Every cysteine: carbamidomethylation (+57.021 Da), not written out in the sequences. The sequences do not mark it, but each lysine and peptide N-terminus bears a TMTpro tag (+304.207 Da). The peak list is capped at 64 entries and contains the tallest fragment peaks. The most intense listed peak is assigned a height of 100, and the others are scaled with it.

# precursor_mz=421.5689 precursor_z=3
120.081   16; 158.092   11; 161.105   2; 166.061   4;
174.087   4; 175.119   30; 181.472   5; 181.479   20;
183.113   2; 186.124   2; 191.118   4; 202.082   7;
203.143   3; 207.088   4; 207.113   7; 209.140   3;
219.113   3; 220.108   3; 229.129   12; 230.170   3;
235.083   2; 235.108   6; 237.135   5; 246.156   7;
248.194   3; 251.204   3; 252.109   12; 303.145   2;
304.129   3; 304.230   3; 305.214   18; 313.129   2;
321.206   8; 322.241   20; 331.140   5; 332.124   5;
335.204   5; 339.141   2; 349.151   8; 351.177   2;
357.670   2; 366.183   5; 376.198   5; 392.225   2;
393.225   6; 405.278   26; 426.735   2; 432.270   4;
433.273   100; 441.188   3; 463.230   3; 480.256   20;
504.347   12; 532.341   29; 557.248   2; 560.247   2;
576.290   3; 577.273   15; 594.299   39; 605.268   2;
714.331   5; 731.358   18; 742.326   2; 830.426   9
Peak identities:
ion	m/z
immonium F	120.081
y1-NH3	158.092
int(NS-CO)	174.087
y1	175.119
int(FA-CO)	191.118
int(NS)	202.082
int(SF-CO)	207.113
int(VH-CO)	209.140
int(FA)	219.113
y2-NH3	229.129
int(SF)	235.108
int(VH)	237.135
y2	246.156
int(HN)	252.109
whole tag	305.214
int(NSF-H2O)	331.140
b3^2	335.204
int(HNS)	339.141
int(NSF)	349.151
int(VHN)	351.177
y6-NH3^2	357.670
y6^2	366.183
y3-NH3	376.198
b4^2	392.225
y3	393.225
a1	405.278
b5-H2O^2	426.735
b1	433.273
y4-NH3	463.230
y4	480.256
a2	504.347
b2	532.341
y5-H2O	576.290
y5-NH3	577.273
y5	594.299
y6-NH3	714.331
y6	731.358
y7	830.426
ID: QVHNSFAR (confidence 99%)
PTMs: only the fixed ones | Formula: C49[13C]7H88N16[15N]2O15 | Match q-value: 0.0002 | Measured neutral mass: 1261.685 Da

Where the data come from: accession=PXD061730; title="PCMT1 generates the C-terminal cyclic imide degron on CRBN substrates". Species in the dataset: Homo sapiens and Mus musculus. Proteins were cut into peptides with trypsin. Instrument: Orbitrap Eclipse; fragmentation: HCD.